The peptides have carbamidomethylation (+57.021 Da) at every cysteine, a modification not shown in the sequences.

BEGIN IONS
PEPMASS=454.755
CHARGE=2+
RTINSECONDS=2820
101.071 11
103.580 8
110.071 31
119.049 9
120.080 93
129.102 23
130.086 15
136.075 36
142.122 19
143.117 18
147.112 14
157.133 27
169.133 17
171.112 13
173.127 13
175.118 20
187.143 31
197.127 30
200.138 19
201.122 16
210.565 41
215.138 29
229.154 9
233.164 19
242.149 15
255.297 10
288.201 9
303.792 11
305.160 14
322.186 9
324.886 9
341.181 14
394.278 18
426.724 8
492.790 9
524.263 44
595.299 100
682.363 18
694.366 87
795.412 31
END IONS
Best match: LTVAAMFR, 99%
Modified residues: none; Elemental formula: C41H69N11O10S; Monoisotopic mass: 907.4950 Da; Matched intensity: 58%; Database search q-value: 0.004; Neutral mass: 907.495 Da; Residues whose order the peaks leave open: A5-M6
Ions assigned: 120.080: immonium F, 143.117: int. VA-CO, 171.112: int. VA, 173.127: int. TV-CO, 175.118: y1, 187.143: a2, 197.127: b2-H2O, 201.122: int. TV, 215.138: b2, 242.149: int. VAA, 305.160: y2-NH3, 322.186: y2, 524.263: y4, 595.299: y5, 694.366: y6, 795.412: y7

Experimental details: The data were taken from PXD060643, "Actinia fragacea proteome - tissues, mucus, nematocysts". The biological source of the sample is Actinia fragacea. Sample details: extract: SDT buffer protein extract, trypsin digest. Protein digestion was performed with trypsin. MS/MS acquired on Q Exactive HF.